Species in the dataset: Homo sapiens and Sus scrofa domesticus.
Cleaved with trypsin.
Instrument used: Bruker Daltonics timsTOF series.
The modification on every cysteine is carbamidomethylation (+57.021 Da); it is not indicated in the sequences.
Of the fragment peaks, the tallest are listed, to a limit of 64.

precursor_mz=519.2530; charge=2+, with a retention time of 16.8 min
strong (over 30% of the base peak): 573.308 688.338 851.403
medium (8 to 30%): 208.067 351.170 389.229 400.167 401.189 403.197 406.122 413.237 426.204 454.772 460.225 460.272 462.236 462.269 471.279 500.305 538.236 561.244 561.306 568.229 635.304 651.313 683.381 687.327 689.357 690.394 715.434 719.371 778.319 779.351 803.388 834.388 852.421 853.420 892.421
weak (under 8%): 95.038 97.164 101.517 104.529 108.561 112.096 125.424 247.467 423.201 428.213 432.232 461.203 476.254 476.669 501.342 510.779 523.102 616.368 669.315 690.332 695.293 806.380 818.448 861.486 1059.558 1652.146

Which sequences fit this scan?
SVYDLGNNR
Est. probability: 0.99

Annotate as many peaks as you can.
688.338 (y6) | 851.403 (y7) | 573.308 (y5) | 460.225 (y4) | 403.197 (y3) | 426.204 (y7^2+) | 834.388 (y7-NH3) | 635.304 (b6)

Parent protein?
Gastricsin (PGC, P20142, Homo sapiens), residues 373 to 381.

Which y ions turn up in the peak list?
y3, y4, y5, y6 and y7.

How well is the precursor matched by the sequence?
Calculated m/z 519.2542 implies an error of -2.2 ppm.